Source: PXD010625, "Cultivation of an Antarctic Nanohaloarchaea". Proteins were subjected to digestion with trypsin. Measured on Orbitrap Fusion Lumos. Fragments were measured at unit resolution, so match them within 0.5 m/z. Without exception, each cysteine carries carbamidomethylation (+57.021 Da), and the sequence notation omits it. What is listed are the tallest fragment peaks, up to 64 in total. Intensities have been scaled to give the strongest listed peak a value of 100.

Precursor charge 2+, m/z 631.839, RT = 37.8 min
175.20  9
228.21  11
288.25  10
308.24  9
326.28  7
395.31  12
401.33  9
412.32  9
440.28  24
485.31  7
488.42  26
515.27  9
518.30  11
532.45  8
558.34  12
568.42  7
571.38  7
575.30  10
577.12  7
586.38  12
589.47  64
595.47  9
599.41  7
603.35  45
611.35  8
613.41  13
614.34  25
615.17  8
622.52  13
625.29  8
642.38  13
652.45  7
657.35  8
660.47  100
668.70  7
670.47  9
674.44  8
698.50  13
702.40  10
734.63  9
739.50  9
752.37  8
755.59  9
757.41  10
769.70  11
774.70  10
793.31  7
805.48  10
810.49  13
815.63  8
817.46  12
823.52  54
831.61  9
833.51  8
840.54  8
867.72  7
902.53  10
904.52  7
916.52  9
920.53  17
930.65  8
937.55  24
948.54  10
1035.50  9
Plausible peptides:
- [-17.0265]-QTLNYATSILR [confident, 99%]
Modified residues: cyclisation to pyroglutamate on the N-terminus
Formula: C56H91N15O18
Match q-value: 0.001
Assignments:
- y1, 175.20
- y2, 288.25
- b3-18, 308.24
- b3, 326.28
- y3, 401.33
- a4 or y7^2, 412.32
- b4, 440.28
- y4, 488.42
- y5-18, 571.38
- a5, 575.30
- b5-17, 586.38
- y5, 589.47
- b5, 603.35
- b6-17, 657.35
- y6, 660.47
- b6, 674.44
- b7-18, 757.41
- y7-18, 805.48
- y7, 823.52
- y8-17, 920.53
- y8, 937.55